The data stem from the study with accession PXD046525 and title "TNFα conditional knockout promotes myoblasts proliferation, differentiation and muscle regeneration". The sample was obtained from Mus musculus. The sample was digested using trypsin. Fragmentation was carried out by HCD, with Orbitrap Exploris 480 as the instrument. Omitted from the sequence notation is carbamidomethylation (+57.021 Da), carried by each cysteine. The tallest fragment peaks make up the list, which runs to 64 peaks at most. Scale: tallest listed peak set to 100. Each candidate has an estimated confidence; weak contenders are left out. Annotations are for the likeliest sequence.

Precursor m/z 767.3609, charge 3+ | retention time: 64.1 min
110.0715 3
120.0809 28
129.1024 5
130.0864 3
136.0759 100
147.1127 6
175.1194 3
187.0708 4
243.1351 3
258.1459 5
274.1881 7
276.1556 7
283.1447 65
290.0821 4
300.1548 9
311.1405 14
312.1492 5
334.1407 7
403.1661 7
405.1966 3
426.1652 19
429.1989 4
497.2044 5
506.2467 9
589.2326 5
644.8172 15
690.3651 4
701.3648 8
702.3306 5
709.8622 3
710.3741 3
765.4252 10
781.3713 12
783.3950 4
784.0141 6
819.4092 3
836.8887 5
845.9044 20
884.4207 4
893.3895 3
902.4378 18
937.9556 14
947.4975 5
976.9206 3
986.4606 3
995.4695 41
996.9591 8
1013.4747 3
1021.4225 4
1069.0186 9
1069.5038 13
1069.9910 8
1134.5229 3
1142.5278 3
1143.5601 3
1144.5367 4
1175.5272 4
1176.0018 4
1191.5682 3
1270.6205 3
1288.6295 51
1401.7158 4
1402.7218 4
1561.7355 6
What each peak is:
147.1127  y1
276.1556  y2
405.1966  y3
506.2467  y4
690.3651  y6
819.4092  y7
947.4975  y8
1191.5682  y10
1288.6295  y11
644.8172  y11++
1401.7158  y12
701.3648  y12++
1561.7355  y13
781.3713  y13++
845.9044  y14++
902.4378  y15++
937.9556  y16++
995.4695  y17++
1069.0186  y18++
311.1405  b2
426.1652  b3
497.2044  b4
129.1024  y1-H2O
130.0864  y1-NH3
258.1459  y2-H2O
1270.6205  y11-H2O
836.8887  y14-H2O++
986.4606  y17-H2O++
283.1447  a2
187.0708  internal-DA
243.1351  internal-LE
290.0821  internal-EC
300.1548  internal-DAL
334.1407  internal-FDA
403.1661  internal-LEC
429.1989  internal-DALE
120.0809  imm(F)
136.0759  imm(Y)
1402.7218  y12 isotope
Likeliest peptide: YFDALECLPEDKEALTEEK, probability 99%
Mods: only the fixed ones | Formula: C101H154N22O37S | Explained intensity: 81% | Cleavages seen: 16 of 18 | Protein match: Ubiquitin-like modifier-activating enzyme 1 (Uba1, Q02053) | Taxon: Mus musculus | Order not fixed by the main ion series: E10-D11, A14-L15